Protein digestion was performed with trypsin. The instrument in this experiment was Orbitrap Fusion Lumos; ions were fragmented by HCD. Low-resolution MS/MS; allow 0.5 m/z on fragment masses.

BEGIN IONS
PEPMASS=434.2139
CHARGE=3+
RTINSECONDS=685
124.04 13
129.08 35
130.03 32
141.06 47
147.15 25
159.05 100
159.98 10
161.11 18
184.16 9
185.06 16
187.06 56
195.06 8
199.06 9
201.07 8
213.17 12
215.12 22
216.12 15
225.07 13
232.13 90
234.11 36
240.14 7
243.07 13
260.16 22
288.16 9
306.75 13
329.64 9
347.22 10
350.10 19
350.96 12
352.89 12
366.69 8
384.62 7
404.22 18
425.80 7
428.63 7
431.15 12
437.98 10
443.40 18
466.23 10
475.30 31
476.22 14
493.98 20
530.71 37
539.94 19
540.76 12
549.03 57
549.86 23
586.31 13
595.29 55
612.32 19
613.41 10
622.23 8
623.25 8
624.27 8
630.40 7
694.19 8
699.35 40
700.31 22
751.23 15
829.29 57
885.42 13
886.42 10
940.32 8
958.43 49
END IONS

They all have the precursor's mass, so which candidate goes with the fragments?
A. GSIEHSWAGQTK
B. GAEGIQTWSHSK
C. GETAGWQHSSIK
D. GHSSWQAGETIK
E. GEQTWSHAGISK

Chosen: E (GEQTWSHAGISK). Matched b and y fragment ions: 2 for A, 7 for B, 10 for C, 6 for D and 14 for E.

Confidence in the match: 99%
Peak annotations: 129.08 -> y1-H2O, 147.15 -> y1, 159.05 -> imm(W), 187.06 -> b2, 234.11 -> y2, 306.75 -> y6++, 347.22 -> y3, 350.10 -> y7++, 404.22 -> y4, 443.40 -> y8++, 475.30 -> y5, 493.98 -> y9++, 612.32 -> y6, 622.23 -> y11++, 699.35 -> y7, 700.31 -> y7 M+1, 885.42 -> y8